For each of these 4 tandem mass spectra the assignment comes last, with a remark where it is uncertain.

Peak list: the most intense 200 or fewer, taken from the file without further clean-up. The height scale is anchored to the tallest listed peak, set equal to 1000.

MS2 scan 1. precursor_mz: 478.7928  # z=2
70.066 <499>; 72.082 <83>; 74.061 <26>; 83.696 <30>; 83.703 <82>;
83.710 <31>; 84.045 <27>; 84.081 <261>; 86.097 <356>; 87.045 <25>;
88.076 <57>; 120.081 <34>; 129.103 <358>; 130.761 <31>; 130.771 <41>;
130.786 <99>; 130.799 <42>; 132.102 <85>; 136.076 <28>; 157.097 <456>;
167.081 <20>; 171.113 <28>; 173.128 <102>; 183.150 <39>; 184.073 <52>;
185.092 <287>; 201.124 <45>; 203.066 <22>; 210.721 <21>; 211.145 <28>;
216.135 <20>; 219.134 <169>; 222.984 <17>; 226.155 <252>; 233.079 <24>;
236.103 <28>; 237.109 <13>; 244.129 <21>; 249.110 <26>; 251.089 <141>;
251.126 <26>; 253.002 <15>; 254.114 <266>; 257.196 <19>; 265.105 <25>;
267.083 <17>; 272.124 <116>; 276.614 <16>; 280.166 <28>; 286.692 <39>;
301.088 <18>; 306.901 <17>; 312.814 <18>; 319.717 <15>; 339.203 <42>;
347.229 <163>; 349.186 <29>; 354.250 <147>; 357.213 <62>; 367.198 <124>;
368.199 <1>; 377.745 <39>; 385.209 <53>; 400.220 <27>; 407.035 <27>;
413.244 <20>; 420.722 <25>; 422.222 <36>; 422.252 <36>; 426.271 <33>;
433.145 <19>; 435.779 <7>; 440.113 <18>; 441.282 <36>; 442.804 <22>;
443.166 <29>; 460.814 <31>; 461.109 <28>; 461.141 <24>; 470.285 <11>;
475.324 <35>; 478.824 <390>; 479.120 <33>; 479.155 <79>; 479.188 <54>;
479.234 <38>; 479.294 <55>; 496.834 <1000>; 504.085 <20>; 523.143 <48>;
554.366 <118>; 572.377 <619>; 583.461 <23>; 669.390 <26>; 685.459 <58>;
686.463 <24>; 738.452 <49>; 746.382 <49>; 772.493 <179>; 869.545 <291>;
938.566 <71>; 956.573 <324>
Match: SPSIPSKKL (favoured, 75%)
Explained peaks:
ion	m/z
immonium P	70.066
immonium K-17	84.081
immonium L/I	86.097
y1	132.102
a2	157.097
b2-18	167.081
int SI-28	173.128
int IP-28	183.150
b2	185.092
int SI	201.124
int IP	211.145
int SK	216.135
a3	244.129
b3-18	254.114
int KK	257.196
b3	272.124
y5^2+	286.692
a4	357.213
b4-18	367.198
b4-18 iso1	368.199
y7-18^2+	377.745
b4	385.209
b8^2+	413.244
y8-18^2+	426.271
int PSKK	441.282
y4	475.324
y5-18	554.366
y5	572.377
y6	685.459
y6 iso1	686.463
y7	772.493
y8	869.545
p	956.573

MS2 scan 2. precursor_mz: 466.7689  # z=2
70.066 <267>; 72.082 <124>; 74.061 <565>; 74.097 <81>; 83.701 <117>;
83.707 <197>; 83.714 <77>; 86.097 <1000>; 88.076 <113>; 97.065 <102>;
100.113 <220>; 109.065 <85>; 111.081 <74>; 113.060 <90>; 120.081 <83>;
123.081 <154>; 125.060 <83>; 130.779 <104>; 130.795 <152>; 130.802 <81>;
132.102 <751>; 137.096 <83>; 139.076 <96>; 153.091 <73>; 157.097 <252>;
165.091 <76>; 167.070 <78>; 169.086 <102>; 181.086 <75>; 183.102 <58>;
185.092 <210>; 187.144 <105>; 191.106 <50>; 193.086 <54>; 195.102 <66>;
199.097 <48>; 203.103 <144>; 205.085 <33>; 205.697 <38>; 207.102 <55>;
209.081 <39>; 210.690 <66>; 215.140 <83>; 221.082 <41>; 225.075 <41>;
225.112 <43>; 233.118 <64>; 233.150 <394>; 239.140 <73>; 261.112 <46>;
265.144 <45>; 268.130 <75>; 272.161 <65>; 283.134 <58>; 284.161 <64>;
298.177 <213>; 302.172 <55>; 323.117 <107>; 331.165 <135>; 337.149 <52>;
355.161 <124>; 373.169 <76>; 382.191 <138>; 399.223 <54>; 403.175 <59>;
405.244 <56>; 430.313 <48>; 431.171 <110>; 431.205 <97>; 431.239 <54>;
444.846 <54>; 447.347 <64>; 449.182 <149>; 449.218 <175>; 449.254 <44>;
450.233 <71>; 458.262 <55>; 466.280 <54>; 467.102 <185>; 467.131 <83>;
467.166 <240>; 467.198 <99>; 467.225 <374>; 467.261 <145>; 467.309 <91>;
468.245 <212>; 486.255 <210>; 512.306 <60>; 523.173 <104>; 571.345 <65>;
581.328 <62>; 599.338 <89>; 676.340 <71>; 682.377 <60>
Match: SPSTLLTTL (secure, 99%)
Modified residues: none
Theoretical neutral mass: 931.5226 Da
Precursor mass error: +0.7 ppm
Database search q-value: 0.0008
Source protein: Transcriptional regulator QRICH1 (QRICH1, Q2TAL8)
Order taken from the database: S1-P2, S3-T4
Explained peaks:
ion	m/z
immonium P	70.066
immonium T	74.061
immonium L/I	86.097
y1	132.102
a2	157.097
b2	185.092
y2-18	215.140
y2	233.150
int STL-18	284.161
int STL	302.172
b4-18	355.161
b4	373.169
int PSTL	399.223
a5	458.262
b5	486.255
int PSTLL	512.306
a6	571.345
b6-18	581.328
b6	599.338
b7-18	682.377

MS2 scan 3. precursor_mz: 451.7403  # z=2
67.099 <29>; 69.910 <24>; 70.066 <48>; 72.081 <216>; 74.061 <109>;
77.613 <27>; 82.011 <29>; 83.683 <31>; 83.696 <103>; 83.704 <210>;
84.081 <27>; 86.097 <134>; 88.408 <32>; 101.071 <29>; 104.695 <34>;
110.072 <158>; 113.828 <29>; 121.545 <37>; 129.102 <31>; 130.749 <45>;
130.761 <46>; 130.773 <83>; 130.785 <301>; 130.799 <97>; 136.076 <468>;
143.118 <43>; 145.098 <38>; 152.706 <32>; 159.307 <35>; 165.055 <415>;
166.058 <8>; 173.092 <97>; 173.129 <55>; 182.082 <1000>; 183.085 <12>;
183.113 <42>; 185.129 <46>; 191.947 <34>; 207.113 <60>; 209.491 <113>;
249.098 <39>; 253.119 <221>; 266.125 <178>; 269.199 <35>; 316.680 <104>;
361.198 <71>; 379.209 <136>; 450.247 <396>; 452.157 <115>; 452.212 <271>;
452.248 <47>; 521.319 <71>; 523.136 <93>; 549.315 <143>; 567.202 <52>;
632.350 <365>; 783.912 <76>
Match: HQLAVTAY (secure, 99%)
Modified residues: none
Theoretical neutral mass: 901.4658 Da
Precursor mass error: +0.3 ppm
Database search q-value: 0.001
Source protein: Eukaryotic translation initiation factor 3 subunit A (EIF3A, Q14152)
Order taken from the database: H1-Q2, A4-V5
Explained peaks:
ion	m/z
immonium V	72.081
immonium T	74.061
immonium L/I	86.097
immonium Q	101.071
immonium H	110.072
immonium Y	136.076
int TA-28	145.098
int TA	173.092
y1	182.082
y1 iso1	183.085
int LA	185.129
b2-17	249.098
y2	253.119
b2	266.125
b6-18^2+	316.680
b3	379.209
a5	521.319
b5	549.315
b6-18	632.350

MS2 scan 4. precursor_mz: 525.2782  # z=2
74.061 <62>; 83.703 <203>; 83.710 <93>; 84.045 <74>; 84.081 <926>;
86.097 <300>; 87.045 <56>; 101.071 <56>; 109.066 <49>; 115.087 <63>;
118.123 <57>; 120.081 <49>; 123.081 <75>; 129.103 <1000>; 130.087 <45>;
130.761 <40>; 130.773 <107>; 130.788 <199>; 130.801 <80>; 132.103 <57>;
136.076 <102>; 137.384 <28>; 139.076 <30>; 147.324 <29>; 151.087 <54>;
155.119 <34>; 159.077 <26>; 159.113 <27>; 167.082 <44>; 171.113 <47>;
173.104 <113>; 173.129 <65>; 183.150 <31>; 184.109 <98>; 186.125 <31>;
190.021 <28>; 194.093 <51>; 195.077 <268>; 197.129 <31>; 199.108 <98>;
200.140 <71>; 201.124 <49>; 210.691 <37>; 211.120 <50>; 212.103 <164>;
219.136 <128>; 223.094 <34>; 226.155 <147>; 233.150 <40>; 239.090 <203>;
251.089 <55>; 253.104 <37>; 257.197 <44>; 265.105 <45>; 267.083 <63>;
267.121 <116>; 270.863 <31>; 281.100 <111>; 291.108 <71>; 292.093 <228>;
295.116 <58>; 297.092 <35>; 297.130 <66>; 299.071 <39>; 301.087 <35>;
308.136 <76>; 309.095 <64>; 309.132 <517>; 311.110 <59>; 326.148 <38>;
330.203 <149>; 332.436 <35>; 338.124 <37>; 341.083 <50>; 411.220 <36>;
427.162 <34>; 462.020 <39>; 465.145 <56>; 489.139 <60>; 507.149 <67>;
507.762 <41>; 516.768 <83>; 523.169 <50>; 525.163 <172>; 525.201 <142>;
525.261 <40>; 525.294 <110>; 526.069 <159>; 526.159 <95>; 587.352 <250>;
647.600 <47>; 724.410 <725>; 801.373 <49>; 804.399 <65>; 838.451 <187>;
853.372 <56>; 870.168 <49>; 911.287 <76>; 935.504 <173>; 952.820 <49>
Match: NPNHRTPTL (secure, 99%)
Modified residues: none
Theoretical neutral mass: 1048.5414 Da
Precursor mass error: +0.4 ppm
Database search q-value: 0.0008
Source protein: Protein PML (PML, P29590)
Order taken from the database: R5-T6
Explained peaks:
ion	m/z
immonium T	74.061
immonium L/I	86.097
y1	132.103
a2	184.109
b2-18	194.093
b2-17	195.077
b2	212.103
y2	233.150
b3-18	308.136
b3	326.148
y3	330.203
y7-17^2+	411.220
p-17^2+	516.768
y5	587.352
y6	724.410
y7	838.451
y8	935.504

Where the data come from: The specimen is from Homo sapiens. Protease: none. Source instrument: Q Exactive HF.